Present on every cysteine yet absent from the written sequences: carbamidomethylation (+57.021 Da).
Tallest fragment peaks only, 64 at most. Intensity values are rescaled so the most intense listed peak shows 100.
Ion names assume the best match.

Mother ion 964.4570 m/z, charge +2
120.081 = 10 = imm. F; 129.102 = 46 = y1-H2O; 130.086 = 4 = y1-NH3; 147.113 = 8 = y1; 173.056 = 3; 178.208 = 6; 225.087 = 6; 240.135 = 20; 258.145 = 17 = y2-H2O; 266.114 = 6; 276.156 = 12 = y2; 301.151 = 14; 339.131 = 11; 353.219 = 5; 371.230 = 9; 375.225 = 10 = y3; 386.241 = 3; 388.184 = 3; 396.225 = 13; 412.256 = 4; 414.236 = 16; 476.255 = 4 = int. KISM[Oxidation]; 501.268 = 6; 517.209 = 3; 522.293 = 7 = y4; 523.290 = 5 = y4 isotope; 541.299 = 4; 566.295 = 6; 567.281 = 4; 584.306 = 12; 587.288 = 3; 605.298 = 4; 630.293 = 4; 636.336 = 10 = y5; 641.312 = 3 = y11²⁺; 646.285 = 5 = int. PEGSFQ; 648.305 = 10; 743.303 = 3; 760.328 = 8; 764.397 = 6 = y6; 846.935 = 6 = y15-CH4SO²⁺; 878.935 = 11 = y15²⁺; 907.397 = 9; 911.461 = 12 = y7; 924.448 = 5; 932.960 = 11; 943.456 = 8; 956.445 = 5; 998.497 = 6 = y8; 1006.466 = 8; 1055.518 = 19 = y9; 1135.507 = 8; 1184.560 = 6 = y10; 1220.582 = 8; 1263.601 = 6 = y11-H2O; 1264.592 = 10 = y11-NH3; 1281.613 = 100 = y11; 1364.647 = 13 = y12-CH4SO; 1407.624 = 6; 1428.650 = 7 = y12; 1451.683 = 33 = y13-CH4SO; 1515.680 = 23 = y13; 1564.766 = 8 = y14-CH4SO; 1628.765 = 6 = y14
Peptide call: [Acetyl]-EKISM[Oxidation]PEGSFQNFVEK
P(correct): 99%
PTMs: acetylation on the N-terminus and oxidation on M5; Chemical formula: C85H130N20O29S; Calculated monoisotopic mass: 1926.9033 Da; Precursor error: -2.0 ppm; Bonds covered: 15 of 15; Measured neutral mass: 1926.899 Da

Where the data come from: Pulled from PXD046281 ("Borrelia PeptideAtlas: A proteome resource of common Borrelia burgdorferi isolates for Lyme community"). Source species: Borreliella burgdorferi. Recorded for this sample: run type: fraction series; strain: B31-5A4; extract: total proteome, high pH reversed-phase fractionation; fraction: fraction 13.